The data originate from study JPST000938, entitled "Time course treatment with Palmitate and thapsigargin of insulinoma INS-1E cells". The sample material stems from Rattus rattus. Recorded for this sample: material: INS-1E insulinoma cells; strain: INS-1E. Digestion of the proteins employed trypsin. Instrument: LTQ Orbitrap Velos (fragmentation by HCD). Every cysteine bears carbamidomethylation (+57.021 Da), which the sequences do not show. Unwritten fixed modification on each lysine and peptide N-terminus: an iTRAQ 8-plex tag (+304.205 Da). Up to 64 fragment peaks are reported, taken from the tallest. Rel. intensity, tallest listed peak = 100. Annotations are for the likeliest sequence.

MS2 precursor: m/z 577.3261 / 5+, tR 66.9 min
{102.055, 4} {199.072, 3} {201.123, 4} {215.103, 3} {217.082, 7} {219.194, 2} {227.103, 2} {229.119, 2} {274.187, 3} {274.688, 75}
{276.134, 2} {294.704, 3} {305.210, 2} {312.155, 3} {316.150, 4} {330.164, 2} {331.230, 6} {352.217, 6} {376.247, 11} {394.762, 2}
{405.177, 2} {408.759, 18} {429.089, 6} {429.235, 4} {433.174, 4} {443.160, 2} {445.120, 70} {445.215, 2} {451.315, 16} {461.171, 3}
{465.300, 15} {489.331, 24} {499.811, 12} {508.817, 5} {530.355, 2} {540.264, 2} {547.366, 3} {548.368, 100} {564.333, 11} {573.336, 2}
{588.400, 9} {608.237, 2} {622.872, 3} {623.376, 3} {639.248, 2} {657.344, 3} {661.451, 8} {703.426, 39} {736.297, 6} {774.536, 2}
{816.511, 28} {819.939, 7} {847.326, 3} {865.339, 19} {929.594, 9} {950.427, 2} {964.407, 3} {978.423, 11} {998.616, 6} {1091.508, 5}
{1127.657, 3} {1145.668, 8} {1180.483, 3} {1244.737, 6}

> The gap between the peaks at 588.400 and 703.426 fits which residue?
Observed difference: 115.026. Matching residue: aspartate (D). Residue mass: 115.027.

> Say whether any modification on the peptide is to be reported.
The answer is yes: oxidation on M13.

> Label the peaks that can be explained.
y1 +K at 451.315 | y2 +P at 548.368 | y2(2+) at 274.688 | y3 +L at 661.451 | y3(2+) at 331.230 | y4 +I at 774.536 | y11(2+) at 819.939 | b1 +A at 376.247 | b2 +L at 489.331 | b3 +V at 588.400 | b4 +D at 703.426 | b5 +I at 816.511 | b6 +L at 929.594 | b8 +SE at 1145.668 | b9 +V at 1244.737 | y2-H2O at 530.355 | b7-H2O at 998.616 | b8-H2O at 1127.657 | int(SE-H2O) at 199.072 | int(LS) at 201.123 | int(VD) at 215.103 | int(SE) at 217.082 | int(PE) at 227.103 | int(DI) at 229.119 | int(FQ) at 276.134 | int(LSE-H2O) at 312.155 | int(SEV) at 316.150 | int(LSE) at 330.164 | int(FQE) at 405.177 | int(DILS) at 429.235 | int(PESM(+15.99)) at 461.171 | int(PESM(+15.99)F) at 608.237 | int(PESM(+15.99)FQ) at 736.297 | E immonium at 102.055 | cleaved tag at 305.210

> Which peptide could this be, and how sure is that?
ALVDILSEVPESM(+15.99)FQEILPK [99%]

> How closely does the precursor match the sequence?
Taking 577.3267 as the calculated m/z, the error equals -1.1 ppm.